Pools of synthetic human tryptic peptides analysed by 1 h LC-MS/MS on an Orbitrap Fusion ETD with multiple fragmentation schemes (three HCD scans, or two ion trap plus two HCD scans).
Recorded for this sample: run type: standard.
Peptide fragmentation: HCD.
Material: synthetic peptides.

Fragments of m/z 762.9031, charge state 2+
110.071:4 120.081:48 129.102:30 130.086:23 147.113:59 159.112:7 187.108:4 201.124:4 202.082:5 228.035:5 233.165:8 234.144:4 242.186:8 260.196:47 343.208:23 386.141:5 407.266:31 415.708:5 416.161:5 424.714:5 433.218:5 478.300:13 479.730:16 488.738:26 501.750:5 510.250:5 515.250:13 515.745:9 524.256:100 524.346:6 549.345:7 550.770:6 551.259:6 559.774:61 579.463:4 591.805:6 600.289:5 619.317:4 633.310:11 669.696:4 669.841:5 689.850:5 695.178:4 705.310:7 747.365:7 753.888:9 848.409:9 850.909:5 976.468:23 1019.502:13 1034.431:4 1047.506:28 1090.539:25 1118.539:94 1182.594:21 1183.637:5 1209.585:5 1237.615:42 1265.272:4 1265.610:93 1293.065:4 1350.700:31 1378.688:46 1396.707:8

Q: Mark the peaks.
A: {"imm. F": 120.081, "y1-H2O": 129.102, "y1-NH3": 130.086, "y1": 147.113, "a2": 159.112, "b2": 187.108, "y2-H2O": 242.186, "y2": 260.196, "b3": 343.208, "y3": 407.266, "b7-H2O^2+": 415.708, "b7^2+": 424.714, "y4": 478.300, "b8-H2O^2+": 479.730, "b8^2+": 488.738, "b9-H2O^2+": 515.250, "b9-NH3^2+": 515.745, "b9^2+": 524.256, "y5": 549.345, "b10-H2O^2+": 550.770, "b10-NH3^2+": 551.259, "b10^2+": 559.774, "y10^2+": 591.805, "b5": 600.289, "b11^2+": 633.310, "b12^2+": 689.850, "b6": 747.365, "precursor-H2O^2+": 753.888, "b7": 848.409, "b8": 976.468, "b9": 1047.506, "b10": 1118.539, "y10": 1182.594, "a11": 1237.615, "b11": 1265.610, "a12": 1350.700, "b12": 1378.688}

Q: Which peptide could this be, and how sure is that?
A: SVRPC(cam)FTQAAFLK
Posterior probability: 99%

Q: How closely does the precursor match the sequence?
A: -0.1 ppm, based on a calculated m/z of 762.9032.

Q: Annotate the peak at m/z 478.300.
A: Peak m/z 478.300 -> y4: the last 4 residues (AFLK), charge 1+.

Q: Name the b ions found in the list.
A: b2, b3, b5, b6, b7, b8, b9, b10, b11 and b12.